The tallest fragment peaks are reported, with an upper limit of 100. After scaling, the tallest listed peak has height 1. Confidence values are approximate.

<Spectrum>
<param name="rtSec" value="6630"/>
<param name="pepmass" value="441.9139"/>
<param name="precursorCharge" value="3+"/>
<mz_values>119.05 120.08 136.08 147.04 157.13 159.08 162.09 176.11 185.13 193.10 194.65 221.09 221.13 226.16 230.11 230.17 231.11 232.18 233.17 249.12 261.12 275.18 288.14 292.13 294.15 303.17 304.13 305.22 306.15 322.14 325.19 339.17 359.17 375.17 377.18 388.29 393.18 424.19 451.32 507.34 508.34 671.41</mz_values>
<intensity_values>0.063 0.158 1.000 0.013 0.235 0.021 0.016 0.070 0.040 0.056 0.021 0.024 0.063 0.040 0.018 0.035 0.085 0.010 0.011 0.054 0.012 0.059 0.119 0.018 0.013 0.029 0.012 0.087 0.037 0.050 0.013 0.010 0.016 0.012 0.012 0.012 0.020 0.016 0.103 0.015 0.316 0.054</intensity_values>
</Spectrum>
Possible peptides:
- AIFTGYYGK(tmtpro), probability 95%
Calculated monoisotopic mass: 1322.7195 Da
Precursor mass error: +0.3 ppm
Bonds covered: 4 of 8
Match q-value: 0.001
From protein: 2',3'-cyclic-nucleotide 3'-phosphodiesterase (Cnp, P16330)
Position in protein: 391-399
Taxon: Mus musculus
Residues the ladder does not order: A1-I2, F3-Y6
Fragment annotation:
imm(F) 120.08
imm(Y) 136.08
a2 157.13
TG internal 159.08
b2 185.13
GY-CO internal 193.10
GY internal 221.09
FT-CO internal 221.13
y1^2 226.16
FT-H2O internal 231.11
FT internal 249.12
FTG-H2O internal 288.14
TGY-H2O internal 304.13
intact tag 305.22
FTG internal 306.15
TGY internal 322.14
y1 451.32
y2 508.34
y3 671.41

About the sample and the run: The sample was obtained from Mus musculus. Sample conditions: strain: Ts65Dn x B6C3F1 offspring; material: cerebral cortex synaptic fraction; extract: Triton-insoluble synaptic fraction. enzyme=trypsin. Measured on Orbitrap Fusion.